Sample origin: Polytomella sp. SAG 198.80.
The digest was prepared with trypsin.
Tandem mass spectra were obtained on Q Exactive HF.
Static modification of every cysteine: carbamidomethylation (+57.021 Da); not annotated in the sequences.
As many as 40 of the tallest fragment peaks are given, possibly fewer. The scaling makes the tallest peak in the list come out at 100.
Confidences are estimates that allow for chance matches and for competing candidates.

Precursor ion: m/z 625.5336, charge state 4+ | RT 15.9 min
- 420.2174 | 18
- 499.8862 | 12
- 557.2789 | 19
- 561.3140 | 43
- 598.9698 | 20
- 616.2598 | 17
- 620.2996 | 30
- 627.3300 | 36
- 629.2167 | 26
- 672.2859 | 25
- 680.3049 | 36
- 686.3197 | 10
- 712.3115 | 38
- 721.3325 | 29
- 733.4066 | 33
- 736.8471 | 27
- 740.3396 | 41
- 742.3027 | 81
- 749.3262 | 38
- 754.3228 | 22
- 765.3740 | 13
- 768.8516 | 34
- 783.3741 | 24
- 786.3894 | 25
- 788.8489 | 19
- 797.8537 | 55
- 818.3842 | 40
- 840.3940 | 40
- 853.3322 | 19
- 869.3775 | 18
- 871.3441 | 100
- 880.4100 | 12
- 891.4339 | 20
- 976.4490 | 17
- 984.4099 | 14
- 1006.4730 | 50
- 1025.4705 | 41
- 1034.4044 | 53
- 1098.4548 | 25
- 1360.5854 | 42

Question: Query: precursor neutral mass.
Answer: 2498.105 Da, found by subtracting 1.00728 from the m/z and multiplying the difference by 4.

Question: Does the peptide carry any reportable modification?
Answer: Yes, specifically oxidation on M7.

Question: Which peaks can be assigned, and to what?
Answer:
y4+: 420.2174
y5+: 557.2789
y6+: 686.3197
y7+: 783.3741
y8+: 840.3940
y10+: 1025.4705
y13+: 1360.5854
y14++: 749.3262
y14+++: 499.8862
y15++: 797.8537
y18+++: 672.2859
b12++: 680.3049
y15-H2O++: 788.8489

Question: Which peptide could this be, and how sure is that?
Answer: QSGLVCM[Oxidation]LPHGYDGQGPEHSSAR
P(correct): 99%

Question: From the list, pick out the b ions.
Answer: b12.